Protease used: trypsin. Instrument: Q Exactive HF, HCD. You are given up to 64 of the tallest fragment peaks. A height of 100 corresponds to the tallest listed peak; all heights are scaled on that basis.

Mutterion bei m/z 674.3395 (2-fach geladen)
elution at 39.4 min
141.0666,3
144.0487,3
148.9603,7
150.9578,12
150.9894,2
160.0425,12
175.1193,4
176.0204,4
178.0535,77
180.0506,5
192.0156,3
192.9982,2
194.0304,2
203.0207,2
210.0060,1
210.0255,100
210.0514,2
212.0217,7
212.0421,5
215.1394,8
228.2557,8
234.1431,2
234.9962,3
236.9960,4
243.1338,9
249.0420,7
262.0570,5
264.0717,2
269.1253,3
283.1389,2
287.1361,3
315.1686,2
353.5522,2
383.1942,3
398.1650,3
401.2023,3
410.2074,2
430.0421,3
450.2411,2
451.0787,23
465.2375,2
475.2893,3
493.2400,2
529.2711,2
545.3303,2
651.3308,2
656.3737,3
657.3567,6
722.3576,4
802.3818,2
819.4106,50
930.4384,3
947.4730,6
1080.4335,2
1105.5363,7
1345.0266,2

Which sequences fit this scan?
LEGTQPASNFQR, 0.99

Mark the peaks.
819.4106	y7
243.1338	b2
215.1394	a2
1105.5363	y10
947.4730	y8
175.1193	y1
722.3576	y6
401.2023	b4
287.1361	GTQ internal
269.1253	GTQ-H2O internal
383.1942	b4-H2O
930.4384	y8-NH3
802.3818	y7-NH3
651.3308	y5
410.2074	y7(2+)
465.2375	y8-H2O(2+)
450.2411	y3